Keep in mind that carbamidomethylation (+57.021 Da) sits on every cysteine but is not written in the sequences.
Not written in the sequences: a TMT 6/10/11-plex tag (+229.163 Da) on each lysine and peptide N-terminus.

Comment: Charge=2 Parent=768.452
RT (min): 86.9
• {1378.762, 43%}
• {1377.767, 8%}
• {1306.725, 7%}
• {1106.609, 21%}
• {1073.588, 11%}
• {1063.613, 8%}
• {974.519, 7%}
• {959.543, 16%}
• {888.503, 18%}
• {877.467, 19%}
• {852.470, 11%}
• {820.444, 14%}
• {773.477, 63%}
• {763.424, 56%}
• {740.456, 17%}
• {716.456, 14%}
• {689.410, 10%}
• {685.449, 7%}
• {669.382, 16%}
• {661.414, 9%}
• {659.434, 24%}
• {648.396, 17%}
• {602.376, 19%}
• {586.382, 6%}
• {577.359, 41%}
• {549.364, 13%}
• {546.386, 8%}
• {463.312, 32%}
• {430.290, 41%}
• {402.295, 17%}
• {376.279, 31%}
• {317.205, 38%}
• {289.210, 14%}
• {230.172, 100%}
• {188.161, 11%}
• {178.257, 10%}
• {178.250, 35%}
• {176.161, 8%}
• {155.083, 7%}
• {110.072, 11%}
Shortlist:
  SLFADGGPVSK [almost certain, 99%]
Modifications: only the fixed ones | Theoretical neutral mass: 1534.8761 Da | Bonds covered: 10 of 10 | Neutral mass: 1534.889 Da | Residues the ladder does not order: none
Peak identities:
y1 376.279
y2 463.312
y4 659.434
y5 716.456
y6 773.477
y7 888.503
y8 959.543
y9 1106.609
b1 317.205
b2 430.290
b3 577.359
b4 648.396
b5 763.424
b6 820.444
b7 877.467
b8 974.519
b9 1073.588
a1 289.210
a2 402.295
a3 549.364
GP internal 155.083
whole tag 230.172

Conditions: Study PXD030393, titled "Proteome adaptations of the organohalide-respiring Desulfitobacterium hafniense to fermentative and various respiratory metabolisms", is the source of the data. The sample analysed here came from Desulfitobacterium hafniense DCB-2. Experimental condition: strain: DCB-2; material: cells; extract: OFF-Gel peptide fraction; fraction: 05. The digesting enzyme was trypsin. Run on Orbitrap Fusion Lumos, fragmented with HCD.